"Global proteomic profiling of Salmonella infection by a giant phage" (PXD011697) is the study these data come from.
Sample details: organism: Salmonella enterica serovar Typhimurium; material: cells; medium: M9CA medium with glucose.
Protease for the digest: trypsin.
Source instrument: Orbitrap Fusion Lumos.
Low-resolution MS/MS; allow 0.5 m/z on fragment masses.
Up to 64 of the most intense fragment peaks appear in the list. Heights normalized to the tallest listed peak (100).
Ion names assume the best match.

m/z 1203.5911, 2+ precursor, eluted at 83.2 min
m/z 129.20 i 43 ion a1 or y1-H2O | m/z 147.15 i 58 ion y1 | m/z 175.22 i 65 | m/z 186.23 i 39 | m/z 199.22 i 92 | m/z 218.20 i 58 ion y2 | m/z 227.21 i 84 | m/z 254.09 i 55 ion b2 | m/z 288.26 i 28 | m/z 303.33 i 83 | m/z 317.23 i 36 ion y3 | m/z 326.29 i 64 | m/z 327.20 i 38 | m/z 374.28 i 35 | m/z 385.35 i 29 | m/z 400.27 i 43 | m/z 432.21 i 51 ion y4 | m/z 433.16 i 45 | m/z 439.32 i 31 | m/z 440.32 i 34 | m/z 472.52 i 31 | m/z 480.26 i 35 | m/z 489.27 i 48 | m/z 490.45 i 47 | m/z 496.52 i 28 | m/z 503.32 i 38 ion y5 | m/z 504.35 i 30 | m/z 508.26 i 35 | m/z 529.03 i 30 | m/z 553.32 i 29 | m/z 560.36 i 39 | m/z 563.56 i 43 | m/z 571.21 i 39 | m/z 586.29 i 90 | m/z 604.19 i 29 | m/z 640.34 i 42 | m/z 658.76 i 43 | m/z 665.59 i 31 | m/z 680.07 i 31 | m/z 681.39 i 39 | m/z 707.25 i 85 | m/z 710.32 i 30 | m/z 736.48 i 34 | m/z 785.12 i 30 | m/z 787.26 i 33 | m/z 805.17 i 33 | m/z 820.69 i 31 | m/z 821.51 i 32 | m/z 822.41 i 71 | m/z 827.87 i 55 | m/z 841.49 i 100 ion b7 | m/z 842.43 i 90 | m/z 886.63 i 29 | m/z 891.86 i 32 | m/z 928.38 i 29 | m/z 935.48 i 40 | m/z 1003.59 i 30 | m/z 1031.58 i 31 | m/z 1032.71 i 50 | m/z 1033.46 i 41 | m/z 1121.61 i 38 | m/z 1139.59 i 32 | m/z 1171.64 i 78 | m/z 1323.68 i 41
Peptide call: RPDLMIDGPLQYDAAVM[+15.9949]ADVAK picked at isotope +1
Probability correct: 30%
Could also be: R[+0.9840]PDLMIDGPLQYDAAVM[+15.9949]ADVAK 5%
Precursor neutral mass: 2405.168 Da (M+1 peak)